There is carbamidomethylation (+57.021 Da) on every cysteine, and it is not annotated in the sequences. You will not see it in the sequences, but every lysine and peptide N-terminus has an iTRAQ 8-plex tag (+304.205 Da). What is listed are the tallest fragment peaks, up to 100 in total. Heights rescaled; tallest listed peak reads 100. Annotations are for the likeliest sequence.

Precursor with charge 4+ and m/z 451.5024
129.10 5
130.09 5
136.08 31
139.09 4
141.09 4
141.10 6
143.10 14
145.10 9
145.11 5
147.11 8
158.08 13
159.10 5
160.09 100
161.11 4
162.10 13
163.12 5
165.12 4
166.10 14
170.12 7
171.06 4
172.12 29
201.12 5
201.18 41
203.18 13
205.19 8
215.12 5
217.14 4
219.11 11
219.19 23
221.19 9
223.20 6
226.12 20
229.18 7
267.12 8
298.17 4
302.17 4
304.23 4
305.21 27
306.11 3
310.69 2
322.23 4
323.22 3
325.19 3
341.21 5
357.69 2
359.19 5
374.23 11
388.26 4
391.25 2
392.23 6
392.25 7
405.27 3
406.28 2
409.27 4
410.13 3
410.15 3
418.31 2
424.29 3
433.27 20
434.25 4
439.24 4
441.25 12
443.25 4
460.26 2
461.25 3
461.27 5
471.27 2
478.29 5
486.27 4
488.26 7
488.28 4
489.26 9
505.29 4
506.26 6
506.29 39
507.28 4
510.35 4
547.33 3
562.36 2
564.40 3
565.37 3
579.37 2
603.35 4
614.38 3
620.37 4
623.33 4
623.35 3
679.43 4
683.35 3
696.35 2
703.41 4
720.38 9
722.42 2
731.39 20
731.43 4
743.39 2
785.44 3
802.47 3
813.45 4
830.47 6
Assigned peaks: 564.40 = y2; 679.43 = y3; 392.25 = b1; 506.29 = b2; 603.35 = b3; 731.39 = b4; 830.47 = b5; 488.28 = b2-H2O; 489.26 = b2-NH3; 813.45 = b5-NH3; 478.29 = a2; 802.47 = a5; 136.08 = immonium Y
Candidate peptides:
1. SNPQVYMDIK (99%)
Modifications: only the fixed ones; Molecular formula: C66[13C]14H131N19[15N]2O23S; Theoretical neutral mass: 1801.9858 Da; Bonds covered: 7 of 9; From protein: Peptidyl-prolyl cis-trans isomerase E (Ppie, Q9QZH3); Taxon: Mus musculus

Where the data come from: Organism of origin: Mus musculus. Recorded for this sample: material: cultured fibroblast cells; time: 24 h treatment; medium: DMEM with 10% fetal bovine serum; mixed in run: normal NIH-3T3 and Ras-transformed NIH-3T3 cells treated with vehicle (DMSO), geldanamycin, PU-H71 or pochoxime A. For digestion, trypsin was used. Mass spectrometer: TripleTOF 5600.